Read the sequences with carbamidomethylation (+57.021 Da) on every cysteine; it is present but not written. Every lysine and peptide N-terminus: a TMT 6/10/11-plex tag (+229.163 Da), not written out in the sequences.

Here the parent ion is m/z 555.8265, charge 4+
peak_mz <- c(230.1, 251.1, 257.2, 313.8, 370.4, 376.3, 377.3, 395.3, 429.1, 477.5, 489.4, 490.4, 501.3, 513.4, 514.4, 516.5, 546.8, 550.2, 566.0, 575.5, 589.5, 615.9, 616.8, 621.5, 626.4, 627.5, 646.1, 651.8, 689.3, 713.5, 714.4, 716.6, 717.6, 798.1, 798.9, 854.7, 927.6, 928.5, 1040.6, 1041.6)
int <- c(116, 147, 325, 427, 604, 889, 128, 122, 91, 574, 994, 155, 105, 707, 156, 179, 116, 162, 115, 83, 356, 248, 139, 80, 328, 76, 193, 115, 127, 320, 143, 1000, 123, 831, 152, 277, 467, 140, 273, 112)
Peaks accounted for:
376.3  y1 +K
513.4  y2 +H
257.2  y2²⁺
626.4  y3 +I
313.8  y3²⁺
395.3  y4²⁺ +Y
566.0  b6²⁺
651.8  b8²⁺ +TA
716.6  b9²⁺ +E
798.1  b10²⁺ +Y
854.7  b11²⁺ +I
615.9  b12³⁺ +H
516.5  b5²⁺ or y11³⁺
377.3  y1 isotope
514.4  y2 isotope
627.5  y3 isotope
First choice: KSLEDVTAEYIHK
Confidence in the match: 99%
Explained intensity: 51% | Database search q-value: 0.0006 | Protein's organism: Homo sapiens | Neutral mass: 2219.277 Da

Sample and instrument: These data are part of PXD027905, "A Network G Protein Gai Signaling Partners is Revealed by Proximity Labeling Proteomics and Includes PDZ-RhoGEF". The sample was sourced from Homo sapiens. The peptides come from proteins digested with trypsin. Spectra were recorded on Orbitrap Fusion using CID fragmentation. Expect fragment mass errors of up to 0.5 m/z.